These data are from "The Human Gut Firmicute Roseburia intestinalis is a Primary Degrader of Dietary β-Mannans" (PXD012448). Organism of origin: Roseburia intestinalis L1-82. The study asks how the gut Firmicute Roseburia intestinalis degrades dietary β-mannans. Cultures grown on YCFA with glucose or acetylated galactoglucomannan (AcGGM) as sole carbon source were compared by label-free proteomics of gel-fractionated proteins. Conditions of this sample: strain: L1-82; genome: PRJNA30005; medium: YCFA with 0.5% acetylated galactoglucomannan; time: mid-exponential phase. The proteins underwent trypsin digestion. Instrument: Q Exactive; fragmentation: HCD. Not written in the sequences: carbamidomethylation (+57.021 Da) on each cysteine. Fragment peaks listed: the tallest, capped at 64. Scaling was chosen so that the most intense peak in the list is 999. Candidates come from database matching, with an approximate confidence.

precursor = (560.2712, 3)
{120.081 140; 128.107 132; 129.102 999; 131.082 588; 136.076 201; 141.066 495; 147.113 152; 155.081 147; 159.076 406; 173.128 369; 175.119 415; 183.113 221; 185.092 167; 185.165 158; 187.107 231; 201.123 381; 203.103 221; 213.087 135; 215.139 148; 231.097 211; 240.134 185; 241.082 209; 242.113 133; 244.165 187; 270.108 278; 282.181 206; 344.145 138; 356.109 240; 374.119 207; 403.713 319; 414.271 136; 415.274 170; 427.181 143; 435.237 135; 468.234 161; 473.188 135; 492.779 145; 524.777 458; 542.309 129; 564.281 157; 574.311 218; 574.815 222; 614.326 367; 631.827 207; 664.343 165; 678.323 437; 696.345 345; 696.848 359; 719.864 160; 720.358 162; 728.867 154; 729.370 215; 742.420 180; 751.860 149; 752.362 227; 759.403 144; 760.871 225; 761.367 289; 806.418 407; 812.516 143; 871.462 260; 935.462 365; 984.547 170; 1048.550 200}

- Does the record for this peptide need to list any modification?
  Yes. Mods: oxidation on M12.

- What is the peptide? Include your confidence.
  1. GTEEDVLEKNEM(ox)IR: 99%

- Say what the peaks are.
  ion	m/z
y1	175.119
y3	435.237
y4	564.281
y5	678.323
y6	806.418
y6++	403.713
y7	935.462
y7++	468.234
y8	1048.550
y8++	524.777
y9++	574.311
y10++	631.827
y11++	696.345
y12++	760.871
b2	159.076
y5-CH4SO	614.326
y6-CH4SO	742.420
y7-CH4SO	871.462
y8-CH4SO	984.547
y8-CH4SO++	492.779
y9-CH4SO++	542.309
y11-CH4SO++	664.343
y12-CH4SO++	728.867
y12-H2O++	751.860
b2-H2O	141.066
b3-H2O	270.108
a2	131.082
int. EDV	344.145
int. EED-H2O	356.109
int. EED	374.119
int. EEDV	473.188
y9++ isotope	574.815
y11++ isotope	696.848
y12-CH4SO++ isotope	729.370
y12-H2O++ isotope	752.362
y12++ isotope	761.367

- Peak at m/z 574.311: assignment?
  m/z 574.311 is due to y9++, that is, the last 9 residues (VLEKNEMIR), charge 2+.

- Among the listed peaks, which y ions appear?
  y1, y3, y4, y5, y6, y7, y8, y9, y10, y11 and y12.